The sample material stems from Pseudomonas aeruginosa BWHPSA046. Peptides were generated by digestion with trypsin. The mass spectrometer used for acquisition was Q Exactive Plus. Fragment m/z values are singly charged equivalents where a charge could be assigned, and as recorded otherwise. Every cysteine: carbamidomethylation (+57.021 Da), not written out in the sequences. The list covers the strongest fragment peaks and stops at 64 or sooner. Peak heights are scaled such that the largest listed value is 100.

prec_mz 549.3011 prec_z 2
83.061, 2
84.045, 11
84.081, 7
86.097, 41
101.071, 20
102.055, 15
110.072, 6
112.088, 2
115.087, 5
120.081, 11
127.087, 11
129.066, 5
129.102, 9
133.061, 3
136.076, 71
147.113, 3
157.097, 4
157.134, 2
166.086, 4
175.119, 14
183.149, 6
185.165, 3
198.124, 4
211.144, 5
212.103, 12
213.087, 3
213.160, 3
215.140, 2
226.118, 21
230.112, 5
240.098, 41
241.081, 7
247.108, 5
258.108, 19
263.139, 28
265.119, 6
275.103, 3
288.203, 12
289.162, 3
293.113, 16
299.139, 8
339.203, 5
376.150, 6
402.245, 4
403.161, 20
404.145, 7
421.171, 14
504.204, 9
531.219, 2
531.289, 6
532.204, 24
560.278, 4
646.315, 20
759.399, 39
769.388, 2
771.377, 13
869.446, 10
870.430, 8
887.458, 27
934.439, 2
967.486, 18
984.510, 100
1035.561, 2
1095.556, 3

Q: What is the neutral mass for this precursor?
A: 1096.588 Da, which is the difference m/z − 1.00728 multiplied by 2.

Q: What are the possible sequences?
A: IPQLDEINR
Conf.: confident, 99%
Other candidates: none

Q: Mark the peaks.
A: 175.119 y1, 289.162 y2, 402.245 y3, 531.289 y4, 646.315 y5, 759.399 y6, 887.458 y7, 984.510 y8, 211.144 b2, 339.203 b3, 869.446 y7-H2O, 870.430 y7-NH3, 967.486 y8-NH3, 183.149 a2, 84.045 imm(E-H2O), 86.097 imm(L/I), 101.071 imm(Q), 102.055 imm(E), 112.088 imm(R-NH3)

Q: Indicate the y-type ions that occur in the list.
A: y1, y2, y3, y4, y5, y6, y7 and y8.

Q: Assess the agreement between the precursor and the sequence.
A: Expected m/z 549.3011; deviation 0.0 ppm.